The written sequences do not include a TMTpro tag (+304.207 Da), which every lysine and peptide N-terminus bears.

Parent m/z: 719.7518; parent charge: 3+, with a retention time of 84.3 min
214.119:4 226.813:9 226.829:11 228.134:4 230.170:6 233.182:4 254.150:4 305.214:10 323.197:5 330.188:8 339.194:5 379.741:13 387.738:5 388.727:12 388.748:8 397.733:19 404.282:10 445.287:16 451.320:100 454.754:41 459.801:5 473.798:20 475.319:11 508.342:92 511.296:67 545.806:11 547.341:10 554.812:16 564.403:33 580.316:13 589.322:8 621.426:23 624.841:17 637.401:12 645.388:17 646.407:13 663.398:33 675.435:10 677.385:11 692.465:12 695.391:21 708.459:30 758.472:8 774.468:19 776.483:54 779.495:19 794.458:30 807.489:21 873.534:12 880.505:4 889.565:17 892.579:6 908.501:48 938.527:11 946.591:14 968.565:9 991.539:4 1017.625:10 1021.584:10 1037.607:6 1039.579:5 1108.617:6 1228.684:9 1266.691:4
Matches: {"VASTLLGATTMDQLK": "99%"}
PTMs: only the fixed ones
Precursor error: -1.7 ppm
Explained intensity: 34%
Backbone bonds with an ion: 13 of 14
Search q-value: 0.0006
Annotation: whole tag = 305.214; b1 = 404.282; y1 = 451.320; b2 = 475.319; y2 = 564.403; b4-H2O = 645.388; b4 = 663.398; y3-NH3 = 675.435; y3 = 692.465; b5-H2O = 758.472; b5 = 776.483; y4 = 807.489; b6 = 889.565; y5 = 938.527; b7 = 946.591; b8 = 1017.625; y6 = 1039.579

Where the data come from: The peptides come from proteins digested with trypsin. The instrument was Orbitrap Fusion Lumos.